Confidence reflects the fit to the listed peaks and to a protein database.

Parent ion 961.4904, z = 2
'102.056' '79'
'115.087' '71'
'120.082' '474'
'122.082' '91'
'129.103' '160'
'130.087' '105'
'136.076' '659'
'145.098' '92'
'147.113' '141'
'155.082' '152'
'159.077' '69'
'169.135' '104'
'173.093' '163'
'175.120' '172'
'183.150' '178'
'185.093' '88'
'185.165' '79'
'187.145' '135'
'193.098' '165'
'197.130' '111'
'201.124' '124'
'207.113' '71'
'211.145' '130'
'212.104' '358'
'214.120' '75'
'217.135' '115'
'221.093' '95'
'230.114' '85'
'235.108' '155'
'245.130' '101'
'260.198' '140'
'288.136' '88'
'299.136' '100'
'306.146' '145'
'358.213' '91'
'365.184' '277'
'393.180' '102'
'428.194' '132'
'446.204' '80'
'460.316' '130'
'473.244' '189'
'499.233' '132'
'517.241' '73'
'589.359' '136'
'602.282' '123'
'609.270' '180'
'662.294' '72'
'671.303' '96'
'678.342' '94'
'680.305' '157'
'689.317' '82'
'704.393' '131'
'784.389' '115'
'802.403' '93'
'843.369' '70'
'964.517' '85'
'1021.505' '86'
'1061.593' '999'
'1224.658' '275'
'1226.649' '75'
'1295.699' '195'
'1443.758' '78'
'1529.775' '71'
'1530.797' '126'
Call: ATGYSFAYPFLDESIIK
Conf.: 99%
Molecular formula: C92H132N18O27; Mass error: +8.0 ppm; Bonds covered: 11 of 16; From protein: Flavin-containing monooxygenase 3 (FMO3, P31513); Position in protein: 328-344; Measured neutral mass: 1920.966 Da
Ions assigned: 102.056 (immonium E) | 120.082 (immonium F) | 129.103 (y1-H2O) | 130.087 (y1-NH3) | 136.076 (immonium Y) | 145.098 (a2) | 147.113 (y1) | 155.082 (b2-H2O) | 159.077 (internal-TG) | 173.093 (b2) | 193.098 (internal-GY-CO) | 201.124 (internal-SI) | 207.113 (internal-SF-CO) | 212.104 (b3-H2O) | 217.135 (internal-PF-CO) | 221.093 (internal-GY) | 230.114 (b3) | 235.108 (internal-SF) | 245.130 (internal-PF) | 260.198 (y2) | 288.136 (internal-SFA-H2O) | 306.146 (internal-SFA) | 358.213 (internal-PFL) | 365.184 (a4) | 393.180 (b4) | 460.316 (y4) | 473.244 (internal-PFLD) | 589.359 (y5) | 602.282 (internal-PFLDE) | 609.270 (b6-H2O) | 680.305 (b7-H2O) | 689.317 (internal-PFLDES) | 704.393 (y6) | 843.369 (b8-H2O) | 1061.593 (y9) | 1224.658 (y10) | 1295.699 (y11)

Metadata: This sample is of Homo sapiens origin. Conditions of this sample: method: Q Exactive, LC-MS/MS. Frag. method: HCD.